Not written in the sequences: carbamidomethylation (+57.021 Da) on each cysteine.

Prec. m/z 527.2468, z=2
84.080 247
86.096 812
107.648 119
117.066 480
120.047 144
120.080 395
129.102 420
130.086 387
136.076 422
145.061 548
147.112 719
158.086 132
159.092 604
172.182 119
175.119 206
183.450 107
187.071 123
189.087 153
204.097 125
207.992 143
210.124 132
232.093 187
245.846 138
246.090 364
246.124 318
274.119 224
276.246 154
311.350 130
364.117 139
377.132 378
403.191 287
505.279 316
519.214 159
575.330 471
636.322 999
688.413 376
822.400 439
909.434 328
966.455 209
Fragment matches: {"84.080": "immonium K-17", "86.096": "immonium L/I", "117.066": "a2", "129.102": "y1-18", "130.086": "y1-17", "145.061": "b2", "147.112": "y1", "159.092": "immonium W", "204.097": "a3", "232.093": "b3", "246.090": "int(MN)", "246.124": "int(SW-28)", "274.119": "int(SW)", "377.132": "int(MNM)", "403.191": "y6-17^2", "505.279": "y4", "636.322": "y5", "822.400": "y6", "909.434": "y7", "966.455": "y8"}
Call: SGSWMNMIK
Match confidence: high
Calculated monoisotopic mass: 1052.4783 Da; Share of listed intensity explained: 69%; Backbone bonds with an ion: 6 of 8; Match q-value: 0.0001; Observed mass: 1052.479 Da; Order not shown by the fragments: N6-I8

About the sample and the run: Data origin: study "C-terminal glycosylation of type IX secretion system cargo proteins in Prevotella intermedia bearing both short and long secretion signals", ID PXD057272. Origin (species): Prevotella intermedia ATCC 25611 = DSM 20706. Recorded for this sample: strain: ATCC 25611; medium: brain-heart infusion and tryptic soy broth with hemin, vitamin K and cysteine; time: 24 h growth. The peptides come from proteins digested with trypsin. The instrument was Orbitrap Fusion Lumos.